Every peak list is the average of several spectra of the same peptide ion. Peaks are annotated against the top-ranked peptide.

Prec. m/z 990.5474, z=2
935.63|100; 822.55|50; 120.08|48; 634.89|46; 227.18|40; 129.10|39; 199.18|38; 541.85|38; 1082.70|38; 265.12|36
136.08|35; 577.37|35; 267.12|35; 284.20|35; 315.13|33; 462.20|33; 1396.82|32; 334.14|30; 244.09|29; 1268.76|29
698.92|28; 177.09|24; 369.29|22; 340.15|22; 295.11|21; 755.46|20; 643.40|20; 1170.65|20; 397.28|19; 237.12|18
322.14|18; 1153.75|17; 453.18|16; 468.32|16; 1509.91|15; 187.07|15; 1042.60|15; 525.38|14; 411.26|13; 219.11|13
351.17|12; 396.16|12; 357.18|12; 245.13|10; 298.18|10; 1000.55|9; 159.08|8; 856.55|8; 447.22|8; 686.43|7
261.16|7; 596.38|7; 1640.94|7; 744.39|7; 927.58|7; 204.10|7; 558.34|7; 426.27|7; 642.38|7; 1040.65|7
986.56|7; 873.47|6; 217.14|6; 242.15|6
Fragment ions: y2 at 177.09, y3 at 340.15, b2 at 227.18, b3 at 284.20, b4 at 397.28, b5 at 525.38, b8 at 822.55, b9 at 935.63, b9++ at 468.32, b10 at 1082.70, b10++ at 541.85, b11 at 1153.75, b11++ at 577.37, b12 at 1268.76, b12++ at 634.89, b13 at 1396.82, b13++ at 698.92, b14 at 1509.91, b14++ at 755.46, b15 at 1640.94, y2-H2O at 159.08, y3-H2O at 322.14, y4-H2O at 453.18, a2 at 199.18, a4 at 369.29, AD internal at 187.07, IM-CO internal at 217.14, FA internal at 219.11, YT-CO internal at 237.12, QI internal at 242.15, DQ internal at 244.09, IM internal at 245.13, IF internal at 261.16, YT internal at 265.12, MY-CO internal at 267.12, MY internal at 295.11, PTV internal at 298.18, ADQ internal at 315.13, FAD internal at 334.14, DQI internal at 357.18, MYT internal at 396.16, PTVI internal at 411.26, KPTV internal at 426.27, IFAD internal at 447.22, FADQ internal at 462.20, PTVIF internal at 558.34, Imm-F at 120.08, Imm-Y at 136.08
Assignment: ILGLKPTVIFADQIMYTG (confident, 99%)
Modified residues: none
Monoisotopic mass: 1979.0802 Da
Protein's organism: Escherichia coli

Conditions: The analysed material came from Escherichia coli. Precursors were fragmented using HCD.